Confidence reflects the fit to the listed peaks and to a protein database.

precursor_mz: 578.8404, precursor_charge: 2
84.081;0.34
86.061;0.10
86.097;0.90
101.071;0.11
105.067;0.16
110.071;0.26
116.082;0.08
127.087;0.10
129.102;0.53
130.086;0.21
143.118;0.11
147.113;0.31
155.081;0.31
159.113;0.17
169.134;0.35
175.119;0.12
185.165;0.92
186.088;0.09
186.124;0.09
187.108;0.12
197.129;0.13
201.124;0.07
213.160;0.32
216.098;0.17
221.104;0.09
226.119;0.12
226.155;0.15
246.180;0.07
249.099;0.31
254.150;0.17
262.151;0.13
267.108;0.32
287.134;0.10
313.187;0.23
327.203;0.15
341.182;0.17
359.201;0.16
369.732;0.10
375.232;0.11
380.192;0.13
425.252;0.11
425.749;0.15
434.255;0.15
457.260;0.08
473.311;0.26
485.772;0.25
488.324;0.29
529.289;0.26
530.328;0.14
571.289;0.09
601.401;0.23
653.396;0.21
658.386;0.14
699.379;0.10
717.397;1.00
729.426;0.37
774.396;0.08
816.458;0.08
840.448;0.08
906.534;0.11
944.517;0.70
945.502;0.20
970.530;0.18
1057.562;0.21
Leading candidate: VISQAQGNIVK [secure]
PTMs: none | Calculated monoisotopic mass: 1155.6612 Da | Bond coverage: 7 of 10 | Protein: L-threonine dehydratase catabolic TdcB (ilvA, B0M9W3) | Protein's organism: Anaerostipes caccae | Measured neutral mass: 1155.666 Da | Order not shown by the fragments: V1-I2, S3-Q4, N8-I9
Peak annotations:
84.08	immonium K-NH3
86.10	immonium L/I
101.07	immonium Q
129.10	y1-H2O
130.09	y1-NH3
147.11	y1
185.17	a2
213.16	b2
246.18	y2
287.13	int. SQA
327.20	int. NIV
473.31	y4
530.33	y5
658.39	y6
729.43	y7
840.45	y8-NH3
944.52	y9

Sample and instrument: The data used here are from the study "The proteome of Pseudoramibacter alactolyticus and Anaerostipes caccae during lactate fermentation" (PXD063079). Species in the dataset: Anaerostipes caccae and Pseudoramibacter alactolyticus. Conditions of this sample: material: cells; time: mid-exponential phase. Proteolysis: trypsin. The mass spectrometer used was Q Exactive, with HCD as the fragmentation method.